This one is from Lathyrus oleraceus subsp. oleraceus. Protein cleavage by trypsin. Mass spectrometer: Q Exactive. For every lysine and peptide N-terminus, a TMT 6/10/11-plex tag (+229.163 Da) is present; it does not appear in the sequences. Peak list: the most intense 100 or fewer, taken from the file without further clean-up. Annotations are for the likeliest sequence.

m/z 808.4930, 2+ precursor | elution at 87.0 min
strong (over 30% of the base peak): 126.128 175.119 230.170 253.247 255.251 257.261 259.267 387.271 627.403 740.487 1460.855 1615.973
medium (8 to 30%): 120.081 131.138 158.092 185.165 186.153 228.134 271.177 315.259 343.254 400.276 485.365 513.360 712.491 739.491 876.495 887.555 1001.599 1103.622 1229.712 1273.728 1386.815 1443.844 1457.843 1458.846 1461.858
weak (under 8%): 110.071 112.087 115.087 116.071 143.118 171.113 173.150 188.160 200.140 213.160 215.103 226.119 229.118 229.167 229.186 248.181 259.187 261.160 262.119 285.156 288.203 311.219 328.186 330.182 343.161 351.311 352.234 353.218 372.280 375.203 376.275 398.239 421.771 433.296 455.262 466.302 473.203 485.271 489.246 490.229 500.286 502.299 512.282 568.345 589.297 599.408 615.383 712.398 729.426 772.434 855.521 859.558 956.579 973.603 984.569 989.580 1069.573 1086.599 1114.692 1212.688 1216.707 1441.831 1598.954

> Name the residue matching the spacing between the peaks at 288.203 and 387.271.
Gap: 99.068 | Match: valine (V) | Residue mass: 99.068

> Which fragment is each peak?
- 112.087: imm(R-NH3)
- 120.081: imm(F)
- 126.128: tag reporter
- 131.138: tag reporter
- 143.118: int(GL-CO)
- 158.092: y1-NH3
- 171.113: int(GL)
- 175.119: y1
- 185.165: int(VI-CO)
- 200.140: int(LN-CO)
- 213.160: int(VI)
- 215.103: int(DV)
- 228.134: int(LN)
- 229.118: int(ID)
- 230.170: cleaved tag
- 261.160: int(LF)
- 262.119: int(FN)
- 271.177: y2-NH3
- 285.156: int(GLN)
- 288.203: y2
- 315.259: a1
- 328.186: int(IDV)
- 343.161: int(NID)
- 343.254: b1
- 372.280: a2
- 375.203: int(NLF)
- 387.271: y3
- 398.239: int(GLNL)
- 400.276: b2
- 485.271: y4-NH3
- 485.365: a3
- 489.246: int(NLFN)
- 490.229: int(FNID)
- 502.299: y4
- 513.360: b3
- 599.408: a4
- 615.383: y5
- 627.403: b4
- 712.398: y6-NH3
- 712.491: a5
- 729.426: y6
- 740.487: b5
- 859.558: a6
- 876.495: y7
- 887.555: b6
- 973.603: a7
- 984.569: b7-NH3
- 989.580: y8
- 1001.599: b7
- 1086.599: y9-NH3
- 1103.622: y9
- 1114.692: b8
- 1212.688: b9-NH3
- 1216.707: y10
- 1229.712: b9
- 1273.728: y11
- 1615.973: precursor

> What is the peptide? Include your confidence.
1. LGLNLFNIDVIR (99%)

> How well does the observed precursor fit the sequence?
With a calculated m/z of 808.4903, the error comes to +3.4 ppm.

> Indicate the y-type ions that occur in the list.
y1, y2, y3, y4, y5, y6, y7, y8, y9, y10 and y11.